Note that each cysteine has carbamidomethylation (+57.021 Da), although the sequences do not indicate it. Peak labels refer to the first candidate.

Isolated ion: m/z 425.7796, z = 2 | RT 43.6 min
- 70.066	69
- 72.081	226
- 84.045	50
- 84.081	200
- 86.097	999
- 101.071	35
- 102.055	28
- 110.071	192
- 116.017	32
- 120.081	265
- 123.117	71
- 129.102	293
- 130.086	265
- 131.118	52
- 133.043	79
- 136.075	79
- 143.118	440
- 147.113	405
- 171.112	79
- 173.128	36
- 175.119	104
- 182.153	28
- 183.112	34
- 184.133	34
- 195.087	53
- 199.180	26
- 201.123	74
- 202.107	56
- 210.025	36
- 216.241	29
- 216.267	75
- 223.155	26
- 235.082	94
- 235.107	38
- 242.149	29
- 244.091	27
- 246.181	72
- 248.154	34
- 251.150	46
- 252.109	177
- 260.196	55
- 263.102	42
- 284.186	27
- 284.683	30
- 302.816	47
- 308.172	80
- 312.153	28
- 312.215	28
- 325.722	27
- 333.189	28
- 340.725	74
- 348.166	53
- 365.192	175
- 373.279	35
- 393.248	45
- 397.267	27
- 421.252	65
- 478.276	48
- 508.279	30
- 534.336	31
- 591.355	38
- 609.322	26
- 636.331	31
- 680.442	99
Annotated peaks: y1 +K at 147.113, y2 +L at 260.196, y3 +L at 373.279, y5^2 +HL at 312.215, y6 +G at 680.442, y6^2 at 340.725, y7^2 +I at 397.267, b2 +GI at 171.112, b4 +GH at 365.192, b5 +L at 478.276, b6 +L at 591.355, y1-H2O at 129.102, y1-NH3 at 130.086, a2 at 143.118, int. GH at 195.087, int. HL-CO at 223.155, int. HL at 251.150, int. IGH at 308.172, int. IGHL at 421.252, imm. K-NH3 at 84.081, imm. L/I at 86.097, imm. H at 110.071
Ranking:
* GIGHLLLK 99%
Modifications: none
Molecular formula: C40H71N11O9
Calculated mass: 849.5436 Da
Mass error: +1.2 ppm
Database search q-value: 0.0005
Source protein: D-glutamate cyclase, mitochondrial (Dglucy, Q8BH86)
Residues whose order the peaks leave open: none

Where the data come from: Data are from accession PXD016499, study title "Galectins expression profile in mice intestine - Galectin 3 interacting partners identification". The material is from Mus musculus. Sample conditions: strain: C57BL/6; material: jejunum enterocytes. Digestion protease: trypsin. For these spectra the fragmentation method was HCD.